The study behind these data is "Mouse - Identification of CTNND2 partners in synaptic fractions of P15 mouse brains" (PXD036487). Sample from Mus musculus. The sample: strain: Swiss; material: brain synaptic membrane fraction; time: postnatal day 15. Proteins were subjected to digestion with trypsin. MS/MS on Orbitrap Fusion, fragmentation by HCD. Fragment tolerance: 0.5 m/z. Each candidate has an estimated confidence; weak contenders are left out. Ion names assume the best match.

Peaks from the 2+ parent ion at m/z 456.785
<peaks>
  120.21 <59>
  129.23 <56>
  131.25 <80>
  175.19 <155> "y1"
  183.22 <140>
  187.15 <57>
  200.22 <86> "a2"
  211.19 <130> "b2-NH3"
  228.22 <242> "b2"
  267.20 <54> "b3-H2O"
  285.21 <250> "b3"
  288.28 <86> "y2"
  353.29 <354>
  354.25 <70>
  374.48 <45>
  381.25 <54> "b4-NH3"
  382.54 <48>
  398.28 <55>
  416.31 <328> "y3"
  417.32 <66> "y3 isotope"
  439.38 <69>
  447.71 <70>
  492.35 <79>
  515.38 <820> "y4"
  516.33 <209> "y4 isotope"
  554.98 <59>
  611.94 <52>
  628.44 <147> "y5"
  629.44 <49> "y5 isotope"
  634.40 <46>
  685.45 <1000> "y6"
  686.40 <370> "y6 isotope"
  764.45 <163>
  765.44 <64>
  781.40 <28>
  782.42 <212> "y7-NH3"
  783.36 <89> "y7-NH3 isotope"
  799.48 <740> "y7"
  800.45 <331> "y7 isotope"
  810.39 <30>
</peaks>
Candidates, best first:
1. INGLVQIR (confidence 99%)
Elemental formula: C40H73N13O11
Monoisotopic mass: 911.5553 Da
Intensity explained: 77%
Bond coverage: 7 of 7
Organism: Mus musculus
Measured neutral mass: 911.555 Da
Residues whose order the peaks leave open: none